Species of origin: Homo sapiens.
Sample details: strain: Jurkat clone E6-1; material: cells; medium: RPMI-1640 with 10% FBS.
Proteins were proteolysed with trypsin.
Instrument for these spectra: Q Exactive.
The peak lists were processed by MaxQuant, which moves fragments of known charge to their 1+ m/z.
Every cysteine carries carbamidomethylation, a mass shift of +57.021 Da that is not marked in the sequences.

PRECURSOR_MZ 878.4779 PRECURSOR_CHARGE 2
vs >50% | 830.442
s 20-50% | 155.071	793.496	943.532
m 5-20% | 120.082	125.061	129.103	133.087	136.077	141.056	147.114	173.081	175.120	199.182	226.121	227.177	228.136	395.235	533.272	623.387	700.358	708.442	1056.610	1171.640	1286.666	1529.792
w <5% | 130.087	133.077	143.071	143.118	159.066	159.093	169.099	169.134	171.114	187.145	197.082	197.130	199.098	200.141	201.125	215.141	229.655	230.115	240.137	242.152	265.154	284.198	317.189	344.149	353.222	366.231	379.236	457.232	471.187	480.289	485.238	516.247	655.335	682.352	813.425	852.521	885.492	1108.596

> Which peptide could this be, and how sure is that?
LIGSVDDLLPSLPSSSR
Estimated probability: 0.99

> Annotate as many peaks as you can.
143.12 is internal IG-CO; 171.11 is internal IG; 175.12 is y1; 199.18 is a2; 201.13 is internal SL; 227.18 is b2; 284.20 is b3; 344.15 is internal DDL; 353.22 is b4-H2O; 457.23 is internal DDLL; 516.25 is y5-NH3; 533.27 is y5; 682.35 is b7-H2O; 700.36 is b7; 830.44 is y8; 943.53 is y9; 1056.61 is y10; 1171.64 is y11; 1286.67 is y12; 1529.79 is y15

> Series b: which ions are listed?
b2, b3 and b7.

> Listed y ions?
y1, y5, y8, y9, y10, y11, y12 and y15.